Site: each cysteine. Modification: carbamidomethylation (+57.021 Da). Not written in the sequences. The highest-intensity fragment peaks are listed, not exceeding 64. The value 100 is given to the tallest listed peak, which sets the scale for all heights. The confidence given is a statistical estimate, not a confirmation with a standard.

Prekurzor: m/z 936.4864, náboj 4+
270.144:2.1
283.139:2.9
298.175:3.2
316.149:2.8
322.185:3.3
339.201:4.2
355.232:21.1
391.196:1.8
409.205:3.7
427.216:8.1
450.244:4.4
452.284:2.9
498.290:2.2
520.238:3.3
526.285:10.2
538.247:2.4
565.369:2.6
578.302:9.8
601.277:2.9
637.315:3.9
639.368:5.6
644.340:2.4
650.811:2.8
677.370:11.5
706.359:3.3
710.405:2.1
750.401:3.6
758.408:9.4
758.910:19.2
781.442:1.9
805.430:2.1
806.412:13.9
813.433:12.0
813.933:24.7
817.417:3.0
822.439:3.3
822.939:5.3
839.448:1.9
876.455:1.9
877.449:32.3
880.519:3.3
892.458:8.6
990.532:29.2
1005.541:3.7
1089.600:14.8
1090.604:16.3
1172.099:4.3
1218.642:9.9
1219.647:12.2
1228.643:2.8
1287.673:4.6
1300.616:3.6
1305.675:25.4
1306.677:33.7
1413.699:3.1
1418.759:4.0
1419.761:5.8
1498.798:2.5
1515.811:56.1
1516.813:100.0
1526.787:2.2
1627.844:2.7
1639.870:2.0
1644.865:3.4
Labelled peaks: 283.139: internal-PNA | 601.277: b10++ | 644.340: y12++ | 650.811: b11++ | 706.359: y6+ | 805.430: y7+ | 892.458: y8+ | 1005.541: y9+ | 1172.099: b20++ | 1219.647: b21-H2O++ | 1228.643: b21++ | 1287.673: y12+ | 1300.616: b11+ | 1413.699: b12+ | 1526.787: b13+ | 1639.870: b14+
Peptide candidates: {"MLQEDELRDAVLLIFANKQDLPNALSVTELTDK": "90%"}
Mass error: -8.9 ppm
Intensity explained: 10%
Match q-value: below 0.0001
Species: Sparus aurata
Stretches of unproven order: M1-A10, F15-D20, P22-A24, T28-K33
Probable co-eluting peptide: LLQPISEVIAEVQQFR, charge 2, m/z 935.53; its peaks: 322.185: y2+ | 355.232: b3+ | 450.244: y3+ | 452.284: b4+ | 565.369: b5+ | 578.302: y4+ | 677.370: y5+ | 781.442: b7+ | 806.412: y6+ | 877.449: y7+ | 990.532: y8+ | 1089.600: y9+ | 1218.642: y10+ | 1305.675: y11+ | 1418.759: y12+ | 1515.811: y13+

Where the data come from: Source organism: Sparus aurata. The sample: material: skin mucus; treatment: hypoxia. Digestion protease: trypsin. Recorded on Q Exactive.